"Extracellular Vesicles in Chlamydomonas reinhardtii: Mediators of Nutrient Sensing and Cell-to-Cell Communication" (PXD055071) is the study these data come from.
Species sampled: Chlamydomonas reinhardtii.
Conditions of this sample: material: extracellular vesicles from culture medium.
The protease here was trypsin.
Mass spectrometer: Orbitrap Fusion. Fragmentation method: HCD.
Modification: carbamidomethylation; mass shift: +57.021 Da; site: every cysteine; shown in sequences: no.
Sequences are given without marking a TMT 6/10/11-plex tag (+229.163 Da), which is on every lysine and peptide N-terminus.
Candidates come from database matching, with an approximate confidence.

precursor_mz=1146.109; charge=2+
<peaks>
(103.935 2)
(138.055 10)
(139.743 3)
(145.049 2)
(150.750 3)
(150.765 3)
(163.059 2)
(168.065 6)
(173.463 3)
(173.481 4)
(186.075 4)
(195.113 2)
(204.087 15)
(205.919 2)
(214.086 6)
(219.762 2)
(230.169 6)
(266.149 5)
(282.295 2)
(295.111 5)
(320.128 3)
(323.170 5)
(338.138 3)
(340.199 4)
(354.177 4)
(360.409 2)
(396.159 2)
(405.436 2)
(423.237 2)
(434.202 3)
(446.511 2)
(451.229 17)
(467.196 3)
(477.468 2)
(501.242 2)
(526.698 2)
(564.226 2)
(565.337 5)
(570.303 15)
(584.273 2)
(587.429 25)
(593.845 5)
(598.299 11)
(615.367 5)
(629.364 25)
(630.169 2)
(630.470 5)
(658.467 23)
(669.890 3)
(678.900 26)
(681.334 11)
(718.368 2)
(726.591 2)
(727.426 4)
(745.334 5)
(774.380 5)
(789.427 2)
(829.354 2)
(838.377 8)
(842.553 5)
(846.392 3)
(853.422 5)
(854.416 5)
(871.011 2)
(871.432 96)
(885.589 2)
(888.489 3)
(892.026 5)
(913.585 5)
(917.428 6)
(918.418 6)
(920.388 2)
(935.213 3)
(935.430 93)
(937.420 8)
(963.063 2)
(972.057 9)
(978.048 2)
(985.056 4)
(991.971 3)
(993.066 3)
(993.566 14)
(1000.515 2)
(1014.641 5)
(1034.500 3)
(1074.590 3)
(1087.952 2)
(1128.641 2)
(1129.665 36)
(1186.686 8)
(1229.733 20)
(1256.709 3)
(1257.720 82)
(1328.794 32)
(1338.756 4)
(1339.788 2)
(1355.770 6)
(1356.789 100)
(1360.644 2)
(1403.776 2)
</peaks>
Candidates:
1. KAPSATDGAVPPAGQFM[Oxidation]TA: very high
Modifications: oxidation on M17
Formula: C95[13C]8H165N23[15N]2O31S
Calculated monoisotopic mass: 2290.2033 Da
Intensity explained: 73%
Backbone bonds with an ion: 11 of 18
Protein: Uncharacterized protein (CHLRE_12g486800v5, A8IL55)
Position in protein: 103-121
Residues whose order the peaks leave open: P3-S4, P12-F16, M17-A19
Marked peaks: b10 = 1356.789; y9-CH4SO = 871.432; y9 = 935.430; b9 = 1257.720; b7 = 1129.665; a10 = 1328.794; b10++ = 678.900; b9++ = 629.364; b1 = 587.429; b2 = 658.467; a9 = 1229.733; internal PPAGQ = 451.229; internal PPAGQF = 598.299; y8 = 838.377; b8 = 1186.686; y9-H2O = 917.428; whole tag = 230.169; b6 = 1014.641; internal FM[Oxidation] = 295.111; y8-CH4SO = 774.380; internal PPAG = 323.170; b5 = 913.585; internal PPA = 266.149; b4 = 842.553; a2 = 630.470; internal PAGQ = 354.177; b11++ = 727.426; y3-H2O = 320.128; y3 = 338.138; y10 = 1034.500; b10-H2O++ = 669.890; y4-H2O = 467.196; internal FM[Oxidation]T = 396.159; internal PP = 195.113; a5 = 885.589